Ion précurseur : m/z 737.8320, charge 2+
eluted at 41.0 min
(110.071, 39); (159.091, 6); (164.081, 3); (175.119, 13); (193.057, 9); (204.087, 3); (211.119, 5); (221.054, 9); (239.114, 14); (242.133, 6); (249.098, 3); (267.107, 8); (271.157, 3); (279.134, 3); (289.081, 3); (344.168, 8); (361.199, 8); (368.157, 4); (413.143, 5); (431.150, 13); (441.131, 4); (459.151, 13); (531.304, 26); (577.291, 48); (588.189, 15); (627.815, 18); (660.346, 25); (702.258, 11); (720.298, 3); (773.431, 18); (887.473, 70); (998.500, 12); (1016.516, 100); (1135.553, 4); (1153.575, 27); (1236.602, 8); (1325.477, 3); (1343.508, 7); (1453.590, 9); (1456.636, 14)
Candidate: AC[Methylthio]THENIEGIWR, very strong
PTMs: methylthio (MMTS) blocking on C2
Elemental formula: C62H95N19O19S2
Error: +0.1 ppm
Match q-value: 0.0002
Measured neutral mass: 1473.649 Da
Residues whose order the peaks leave open: A1-C2, G9-I10
Matched peaks: y8 (1016.52); y7 (887.47); y9++ (577.29); immonium H (110.07); y9 (1153.58); y4 (531.30); y5 (660.35); y6 (773.43); y10++ (627.82); b5 (588.19); TH internal (239.11); a4 (431.15); b4 (459.15); y1 (175.12); y8-H2O (998.50); HE internal (267.11); y10-H2O (1236.60); y2-NH3 (344.17); y2 (361.20); immonium W (159.09); TH-CO internal (211.12); THE internal (368.16); HE-H2O internal (249.10)

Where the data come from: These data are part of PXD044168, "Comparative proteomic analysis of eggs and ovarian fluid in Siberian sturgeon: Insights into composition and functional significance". The sample material stems from Acipenser baerii. For digestion, trypsin was used. The measurements were made on Orbitrap Exploris 480.